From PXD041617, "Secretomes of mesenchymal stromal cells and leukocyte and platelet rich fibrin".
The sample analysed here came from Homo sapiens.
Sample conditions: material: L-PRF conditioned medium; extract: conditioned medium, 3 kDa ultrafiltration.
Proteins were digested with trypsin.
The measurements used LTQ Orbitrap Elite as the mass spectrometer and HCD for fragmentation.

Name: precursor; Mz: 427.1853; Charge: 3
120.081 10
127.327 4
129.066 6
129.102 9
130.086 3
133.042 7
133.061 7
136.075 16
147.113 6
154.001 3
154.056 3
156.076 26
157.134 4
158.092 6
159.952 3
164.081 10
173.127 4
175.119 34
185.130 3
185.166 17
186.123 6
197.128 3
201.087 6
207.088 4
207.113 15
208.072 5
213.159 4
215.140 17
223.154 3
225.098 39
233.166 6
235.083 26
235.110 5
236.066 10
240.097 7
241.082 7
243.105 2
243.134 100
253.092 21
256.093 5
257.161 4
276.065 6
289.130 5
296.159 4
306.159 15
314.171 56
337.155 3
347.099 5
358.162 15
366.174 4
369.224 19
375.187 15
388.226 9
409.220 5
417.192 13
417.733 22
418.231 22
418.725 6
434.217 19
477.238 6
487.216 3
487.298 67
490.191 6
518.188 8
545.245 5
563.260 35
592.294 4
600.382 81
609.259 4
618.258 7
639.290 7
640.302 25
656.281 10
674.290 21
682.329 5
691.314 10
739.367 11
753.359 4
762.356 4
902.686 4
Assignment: LEDC[Carbamidomethyl]AQEQMR
Certainty: 99%
Other candidates: none
Mods: carbamidomethylation on C4
Mass error: +0.6 ppm
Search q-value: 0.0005
Observed mass: 1278.534 Da
Assignments:
- 243.134: b2
- 563.260: y4
- 175.119: y1
- 674.290: y5-NH3
- 434.217: y3
- 215.140: a2
- 306.159: y2
- 358.162: b3
- 417.192: y3-NH3
- 691.314: y5
- 518.188: b4
- 133.042: immonium C(cam)
- 158.092: y1-NH3
- 289.130: y2-NH3
- 545.245: y4-H2O
- 347.099: int(DC[Carbamidomethyl]A)
- 762.356: y6
- 337.155: y5-H2O++